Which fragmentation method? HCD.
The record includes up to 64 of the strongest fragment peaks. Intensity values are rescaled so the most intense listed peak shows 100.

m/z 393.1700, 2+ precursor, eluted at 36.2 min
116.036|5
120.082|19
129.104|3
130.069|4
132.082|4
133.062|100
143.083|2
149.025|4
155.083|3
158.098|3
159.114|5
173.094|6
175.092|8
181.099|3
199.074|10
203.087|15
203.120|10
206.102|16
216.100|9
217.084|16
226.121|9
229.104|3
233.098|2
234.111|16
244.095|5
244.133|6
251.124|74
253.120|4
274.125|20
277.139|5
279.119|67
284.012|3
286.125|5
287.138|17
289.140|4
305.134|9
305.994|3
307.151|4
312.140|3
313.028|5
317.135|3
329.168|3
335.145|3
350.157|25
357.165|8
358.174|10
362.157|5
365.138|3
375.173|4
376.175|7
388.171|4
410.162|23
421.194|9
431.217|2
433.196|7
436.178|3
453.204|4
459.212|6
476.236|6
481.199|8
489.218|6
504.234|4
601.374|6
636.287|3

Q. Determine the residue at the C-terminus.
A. Asparagine, i.e. N.

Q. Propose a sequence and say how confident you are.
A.
* MFMAATN - strong

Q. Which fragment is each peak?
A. 133.062 y1, 234.111 y2, 279.119 b2, 410.162 b3, 481.199 b4, 116.036 y1-NH3, 216.100 y2-H2O, 217.084 y2-NH3, 287.138 y3-H2O, 358.174 y4-H2O, 489.218 y5-H2O, 636.287 y6-H2O, 251.124 a2, 453.204 a4, 143.083 AA internal, 155.083 AT-H2O internal, 173.094 AT internal, 175.092 MA-CO internal, 203.087 MA internal, 226.121 AAT-H2O internal, 244.133 AAT internal, 274.125 MAA internal, 350.157 FMA internal, 375.173 MAAT internal, 421.194 FMAA internal, 120.082 F immonium

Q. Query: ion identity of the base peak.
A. The ion y1 gives the peak at m/z 133.062; it corresponds to the last residue (N), charge 1+.

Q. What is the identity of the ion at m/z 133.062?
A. Peak at m/z 133.062, assigned y1: the last residue (N), charge 1+.

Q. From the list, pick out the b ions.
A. b2, b3 and b4.